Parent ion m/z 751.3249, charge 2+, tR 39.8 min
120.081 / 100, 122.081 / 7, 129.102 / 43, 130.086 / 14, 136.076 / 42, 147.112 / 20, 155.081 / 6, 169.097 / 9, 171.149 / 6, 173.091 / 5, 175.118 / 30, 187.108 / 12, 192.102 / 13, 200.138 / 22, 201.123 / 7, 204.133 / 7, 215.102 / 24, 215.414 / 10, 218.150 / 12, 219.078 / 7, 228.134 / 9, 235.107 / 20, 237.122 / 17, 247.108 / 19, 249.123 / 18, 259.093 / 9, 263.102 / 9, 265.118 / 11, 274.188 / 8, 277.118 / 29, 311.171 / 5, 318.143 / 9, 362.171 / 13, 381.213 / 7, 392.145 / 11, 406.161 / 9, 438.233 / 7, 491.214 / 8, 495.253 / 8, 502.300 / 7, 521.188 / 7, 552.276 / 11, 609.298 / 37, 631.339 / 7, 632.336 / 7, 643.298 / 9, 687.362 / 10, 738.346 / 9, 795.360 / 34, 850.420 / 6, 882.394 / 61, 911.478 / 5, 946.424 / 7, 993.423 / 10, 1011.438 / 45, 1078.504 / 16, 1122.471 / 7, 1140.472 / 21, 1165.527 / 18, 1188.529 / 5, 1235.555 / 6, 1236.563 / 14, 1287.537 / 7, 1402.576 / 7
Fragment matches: {"y1": 147.11, "y2": 218.15, "y3": 381.21, "y4": 438.23, "y5": 495.25, "y6": 552.28, "y7": 609.30, "y8": 738.35, "y9": 795.36, "y10": 882.39, "y11": 1011.44, "y12": 1140.47, "y13": 1287.54, "y14": 1402.58, "b2": 215.10, "b3": 362.17, "b4": 491.21, "y1-H2O": 129.10, "y1-NH3": 130.09, "y2-H2O": 200.14, "y2-NH3": 201.12, "y11-H2O": 993.42, "y12-H2O": 1122.47, "a2": 187.11, "int(YA)": 235.11, "int(FE-CO)": 249.12, "int(EE)": 259.09, "int(DF)": 263.10, "int(FE)": 277.12, "int(DFE)": 392.15, "int(FEE)": 406.16, "int(DFEE)": 521.19, "F immonium": 120.08, "Y immonium": 136.08}
Top hit: VDFEESGEGGGGYAK (prob. 99%)
Precursor mass error: -1.1 ppm | Intensity explained: 70% | Bonds covered: 14 of 14 | Protein match: proton-translocating NAD(P)(+) transhydrogenase (PANT1444_LOCUS2863, A0A7S0E2C6) | Residues: 252-266 | Residues whose order the peaks leave open: none

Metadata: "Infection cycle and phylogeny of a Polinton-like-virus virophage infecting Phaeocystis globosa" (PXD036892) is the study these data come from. Experimental condition: method: Q Exactive HF. Proteins were digested with trypsin. Fragment ions were generated by HCD.